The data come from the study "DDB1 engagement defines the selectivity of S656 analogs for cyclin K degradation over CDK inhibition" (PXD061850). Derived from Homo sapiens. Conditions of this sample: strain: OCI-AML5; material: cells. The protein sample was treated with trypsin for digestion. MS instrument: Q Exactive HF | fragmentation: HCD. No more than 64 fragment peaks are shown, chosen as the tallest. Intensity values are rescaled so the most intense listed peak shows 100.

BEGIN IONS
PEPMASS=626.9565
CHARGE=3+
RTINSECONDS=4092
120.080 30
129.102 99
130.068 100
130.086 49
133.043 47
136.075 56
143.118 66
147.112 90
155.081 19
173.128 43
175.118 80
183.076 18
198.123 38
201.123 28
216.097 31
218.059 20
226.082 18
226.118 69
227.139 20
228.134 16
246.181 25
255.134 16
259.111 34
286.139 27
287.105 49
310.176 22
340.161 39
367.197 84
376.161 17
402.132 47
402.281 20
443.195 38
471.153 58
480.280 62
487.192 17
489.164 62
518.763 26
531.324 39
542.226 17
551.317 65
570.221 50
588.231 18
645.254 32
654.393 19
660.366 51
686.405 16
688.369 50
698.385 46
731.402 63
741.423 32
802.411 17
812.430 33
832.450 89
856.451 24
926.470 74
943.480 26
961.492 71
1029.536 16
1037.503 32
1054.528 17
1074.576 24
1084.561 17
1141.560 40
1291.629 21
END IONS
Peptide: (+26)-MEDSVGC(cam)LETAEEVKR
Reliability: 90%
Alternatives: nothing close
Modified residues: an acetaldehyde adduct on the N-terminus and carbamidomethylation on C7 | Theoretical neutral mass: 1877.8499 Da | Bond coverage: 13 of 15 | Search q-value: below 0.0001 | Source protein: Myosin-9 (MYH9, P35579) | Precursor neutral mass: 1877.848 Da
Fragment annotation:
mz,ion
130.068,a1
133.043,immonium C(cam)
175.118,y1
259.111,a2
287.105,b2
402.132,b3
402.281,y3
471.153,b4-H2O
489.164,b4
531.324,y4
570.221,b5-H2O
588.231,b5
645.254,b6
660.366,y5
731.402,y6
832.450,y7
943.480,y8-H2O
961.492,y8
1074.576,y9
1291.629,y11